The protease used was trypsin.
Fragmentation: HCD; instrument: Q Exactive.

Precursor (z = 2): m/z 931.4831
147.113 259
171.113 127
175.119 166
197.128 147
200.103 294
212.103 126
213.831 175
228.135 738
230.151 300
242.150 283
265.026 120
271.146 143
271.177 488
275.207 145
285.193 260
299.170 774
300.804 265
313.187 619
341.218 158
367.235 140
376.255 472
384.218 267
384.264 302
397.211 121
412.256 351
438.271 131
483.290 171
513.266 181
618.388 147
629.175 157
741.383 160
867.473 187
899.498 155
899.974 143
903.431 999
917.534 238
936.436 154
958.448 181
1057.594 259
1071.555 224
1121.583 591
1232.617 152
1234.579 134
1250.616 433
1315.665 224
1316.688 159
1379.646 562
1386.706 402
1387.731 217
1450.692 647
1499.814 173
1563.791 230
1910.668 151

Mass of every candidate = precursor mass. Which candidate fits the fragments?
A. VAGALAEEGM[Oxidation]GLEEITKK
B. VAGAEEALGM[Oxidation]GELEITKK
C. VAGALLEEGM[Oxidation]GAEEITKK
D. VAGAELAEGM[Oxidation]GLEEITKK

A fits best.

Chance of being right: 99%
Peak labels: 147.11 y1; 171.11 b2; 200.10 int(AGA); 228.14 b3; 230.15 int(TK); 242.15 int(GAL); 271.18 a4; 275.21 y2; 299.17 b4; 313.19 int(AGAL); 376.26 y3; 412.26 b5; 483.29 b6; 618.39 y5; 741.38 b8; 917.53 y8; 1057.59 y10-CH4SO; 1121.58 y10; 1232.62 y11-H2O; 1250.62 y11; 1315.67 y12-CH4SO; 1379.65 y12; 1386.71 y13-CH4SO; 1450.69 y13; 1563.79 y14